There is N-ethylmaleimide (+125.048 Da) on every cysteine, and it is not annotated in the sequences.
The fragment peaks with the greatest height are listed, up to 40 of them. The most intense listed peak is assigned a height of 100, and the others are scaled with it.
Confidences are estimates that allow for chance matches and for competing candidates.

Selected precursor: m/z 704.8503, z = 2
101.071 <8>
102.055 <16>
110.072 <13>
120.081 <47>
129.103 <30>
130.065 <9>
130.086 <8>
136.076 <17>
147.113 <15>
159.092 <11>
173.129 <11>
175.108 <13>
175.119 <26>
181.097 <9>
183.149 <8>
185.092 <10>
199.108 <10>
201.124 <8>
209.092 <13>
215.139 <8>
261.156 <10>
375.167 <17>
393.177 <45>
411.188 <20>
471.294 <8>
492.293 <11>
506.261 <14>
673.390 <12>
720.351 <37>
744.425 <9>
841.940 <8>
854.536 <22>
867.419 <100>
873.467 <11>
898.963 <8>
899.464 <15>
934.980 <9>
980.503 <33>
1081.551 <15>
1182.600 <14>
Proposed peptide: EPTTLFCFAVR (99%)
Modified residues: only the fixed ones
Mass error: +0.3 ppm
Taxon: Drosophila melanogaster
Order not shown by the fragments: E1-P2, F8-V10
Assignments: 102.055: a1; 120.081: imm(F); 175.119: y1; 199.108: a2; 209.092: b2-H2O; 215.139: internal TL; 411.188: b4-H2O; 492.293: y4; 720.351: y5; 867.419: y6; 980.503: y7; 1081.551: y8; 1182.600: y9

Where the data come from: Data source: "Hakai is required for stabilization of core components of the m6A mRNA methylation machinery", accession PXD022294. The sample was obtained from Drosophila melanogaster. Conditions of this sample: strain: S2R+; material: cells; genotype: control knockdown (lacZ dsRNA). Digestion enzyme: trypsin. Instrument: Q Exactive Plus; fragmentation: HCD.